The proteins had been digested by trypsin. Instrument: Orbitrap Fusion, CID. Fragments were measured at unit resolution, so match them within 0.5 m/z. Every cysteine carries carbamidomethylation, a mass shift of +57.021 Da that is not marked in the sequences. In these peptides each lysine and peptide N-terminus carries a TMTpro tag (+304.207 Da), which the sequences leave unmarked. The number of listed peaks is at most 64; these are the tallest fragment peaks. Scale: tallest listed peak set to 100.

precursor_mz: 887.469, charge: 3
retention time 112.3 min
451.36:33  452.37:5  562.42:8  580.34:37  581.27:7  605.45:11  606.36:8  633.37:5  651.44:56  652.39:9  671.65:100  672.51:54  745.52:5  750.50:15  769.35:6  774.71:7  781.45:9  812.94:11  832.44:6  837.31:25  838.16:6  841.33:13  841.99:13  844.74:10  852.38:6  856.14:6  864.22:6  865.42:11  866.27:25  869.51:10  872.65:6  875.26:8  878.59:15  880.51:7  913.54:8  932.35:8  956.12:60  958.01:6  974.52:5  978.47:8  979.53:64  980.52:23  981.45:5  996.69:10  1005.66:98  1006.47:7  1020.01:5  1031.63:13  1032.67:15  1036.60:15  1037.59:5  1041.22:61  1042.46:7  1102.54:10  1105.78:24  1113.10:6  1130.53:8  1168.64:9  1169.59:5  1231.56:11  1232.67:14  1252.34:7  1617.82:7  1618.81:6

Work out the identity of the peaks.
451.36  y_1
580.34  y_2
651.44  y_3
750.50  y_4
913.54  y_5
812.94  y_11++
841.33  y_12++
781.45  b_5
880.51  b_6
979.53  b_7
1036.60  b_8
1232.67  b_10
745.52  b_12++
956.12  b_15++
1005.66  b_16++
1041.22  b_17++
1105.78  b_18++
562.42  y_2-H2O
633.37  y_3-H2O
832.44  y_12-H2O++
865.42  b_14-H2O++
996.69  b_16-H2O++
452.37  y_1 isotope
581.27  y_2 isotope
652.39  y_3 isotope
980.52  b_7 isotope
1037.59  b_8 isotope

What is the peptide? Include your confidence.
SSSSQVVGPVQEEEYVAEK
How sure: 99%

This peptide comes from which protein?
A-kinase anchor protein 1, mitochondrial (AKAP1, Q92667), residues 248 to 266.

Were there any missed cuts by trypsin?
The peptide contains none.